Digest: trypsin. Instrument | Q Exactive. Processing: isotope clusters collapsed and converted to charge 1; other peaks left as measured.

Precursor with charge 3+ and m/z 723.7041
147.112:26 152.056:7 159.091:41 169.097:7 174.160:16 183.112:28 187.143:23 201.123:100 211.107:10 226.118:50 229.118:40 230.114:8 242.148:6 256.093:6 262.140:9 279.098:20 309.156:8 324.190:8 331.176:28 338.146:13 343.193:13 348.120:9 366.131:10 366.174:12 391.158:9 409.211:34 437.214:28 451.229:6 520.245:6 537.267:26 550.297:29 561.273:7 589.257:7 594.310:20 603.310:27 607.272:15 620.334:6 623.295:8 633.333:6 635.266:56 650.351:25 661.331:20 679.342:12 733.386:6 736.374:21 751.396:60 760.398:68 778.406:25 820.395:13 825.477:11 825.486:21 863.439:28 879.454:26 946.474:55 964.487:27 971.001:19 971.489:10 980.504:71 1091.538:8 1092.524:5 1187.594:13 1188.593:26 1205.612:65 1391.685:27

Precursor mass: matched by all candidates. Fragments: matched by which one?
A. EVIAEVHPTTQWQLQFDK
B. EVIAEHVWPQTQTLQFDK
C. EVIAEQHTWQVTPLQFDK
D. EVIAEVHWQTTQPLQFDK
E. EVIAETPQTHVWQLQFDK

EVIAEHVWPQTQTLQFDK (B).

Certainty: almost certain, 99%
Fragment matches: a2 (201.123) | y8 (980.504) | b7-H2O (760.398) | y10 (1205.612) | y6 (751.396) | b8-H2O (946.474) | internal-PQ (226.118) | Imm-W (159.091) | b2 (229.118) | y3 (409.211) | internal-AEHV (437.214) | y10++ (603.310) | y11 (1391.685) | b8 (964.487) | y7 (879.454) | y4 (537.267) | y1 (147.112) | y10-NH3 (1188.593) | y5 (650.351) | b7 (778.406) | b6-H2O (661.331) | y10-H2O++ (594.310) | y16++ (971.001) | y10-H2O (1187.594) | internal-AEH (338.146) | b6 (679.342) | internal-EHV (366.174) | b2-H2O (211.107) | y2 (262.140) | internal-QFD (391.158) | internal-QT (230.114) | b3-H2O (324.190) | y9-NH3 (1091.538) | y4-NH3 (520.245) | internal-LQ (242.148) | y6-H2O (733.386) | internal-IAEH (451.229)